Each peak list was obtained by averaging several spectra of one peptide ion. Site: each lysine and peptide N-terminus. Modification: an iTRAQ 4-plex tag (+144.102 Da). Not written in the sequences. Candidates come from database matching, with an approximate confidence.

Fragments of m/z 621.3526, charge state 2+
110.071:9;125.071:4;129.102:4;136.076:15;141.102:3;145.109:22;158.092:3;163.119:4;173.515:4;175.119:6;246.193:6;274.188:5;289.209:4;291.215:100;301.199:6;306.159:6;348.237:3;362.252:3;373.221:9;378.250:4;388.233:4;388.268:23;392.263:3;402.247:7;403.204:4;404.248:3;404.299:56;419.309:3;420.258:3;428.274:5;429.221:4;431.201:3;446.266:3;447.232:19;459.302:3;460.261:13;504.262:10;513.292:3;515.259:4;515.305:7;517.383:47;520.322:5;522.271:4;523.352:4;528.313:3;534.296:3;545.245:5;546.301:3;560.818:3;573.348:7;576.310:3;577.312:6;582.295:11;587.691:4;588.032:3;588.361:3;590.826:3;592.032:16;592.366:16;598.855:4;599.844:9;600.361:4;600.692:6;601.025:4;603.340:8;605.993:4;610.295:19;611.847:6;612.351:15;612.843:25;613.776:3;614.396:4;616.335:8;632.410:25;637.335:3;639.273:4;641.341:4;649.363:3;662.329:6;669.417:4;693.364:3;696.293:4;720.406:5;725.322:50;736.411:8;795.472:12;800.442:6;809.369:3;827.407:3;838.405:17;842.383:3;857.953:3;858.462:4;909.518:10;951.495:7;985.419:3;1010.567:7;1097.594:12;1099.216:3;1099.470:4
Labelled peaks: 291.215 y1 +K, 404.299 y2 +I, 517.383 y3 +I, 632.410 y4 +D, 795.472 y5 +Y, 909.518 y6 +N, 1010.567 y7 +T, 447.232 b3 +STN, 610.295 b4 +Y, 725.322 b5 +D, 838.405 b6 +I, 951.495 b7 +I, 274.188 y1-NH3, 614.396 y4-H2O, 429.221 b3-H2O, 582.295 a4, 612.351 parent-H2O 2+, 612.843 parent-NH3 2+, 136.076 immonium Y, 145.109 tag ion
Leading candidate: STNYDIIK [almost certain]
Modified residues: only the fixed ones
Chemical formula: C50[13C]6H92N12[15N]2O17
Intensity explained: 53%

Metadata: Origin (species): Plasmodium falciparum. The experiment used HCD for fragmentation.